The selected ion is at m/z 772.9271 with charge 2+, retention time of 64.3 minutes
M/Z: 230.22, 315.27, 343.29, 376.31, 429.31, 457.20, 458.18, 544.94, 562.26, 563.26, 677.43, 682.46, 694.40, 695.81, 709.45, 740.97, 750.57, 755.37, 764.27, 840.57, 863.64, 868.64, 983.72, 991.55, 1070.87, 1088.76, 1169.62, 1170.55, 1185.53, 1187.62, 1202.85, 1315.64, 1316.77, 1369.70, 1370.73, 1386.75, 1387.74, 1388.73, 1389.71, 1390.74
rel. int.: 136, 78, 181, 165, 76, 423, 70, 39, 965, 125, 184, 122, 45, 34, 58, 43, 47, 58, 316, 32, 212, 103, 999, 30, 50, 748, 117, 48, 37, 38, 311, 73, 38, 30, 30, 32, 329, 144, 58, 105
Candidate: (tmt)-LNPQWDGEK(tmt) (confident)
Chemical formula: C64[13C]8H111N15[15N]2O20; Calculated monoisotopic mass: 1543.8400 Da; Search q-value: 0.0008; From protein: Lactoperoxidase (LPO, P22079)
Fragment annotation:
  315.27 a1
  343.29 b1
  376.31 y1
  429.31 a2
  457.20 b2
  458.18 b2 13C
  544.94 y7²⁺
  562.26 y3
  563.26 y3 13C
  677.43 y4
  682.46 b4
  764.27 parent-H2O²⁺
  840.57 a5
  863.64 y5
  868.64 b5
  983.72 b6
  991.55 y6
  1088.76 y7
  1169.62 b8
  1170.55 b8 13C
  1185.53 y8-NH3
  1202.85 y8

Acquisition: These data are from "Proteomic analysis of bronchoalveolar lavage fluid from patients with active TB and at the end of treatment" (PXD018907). This sample is of Homo sapiens origin. Conditions of this sample: material: bronchoalveolar lavage fluid supernatant; mixed groups: active TB pretreatment and end of treatment in one TMT set; extract: albumin and IgG depleted, C18 StageTip fractionated peptides; fraction: fraction 4. The sample was digested using trypsin. Which instrument and fragmentation? Orbitrap Fusion Lumos and CID. Expect fragment mass errors of up to 0.5 m/z.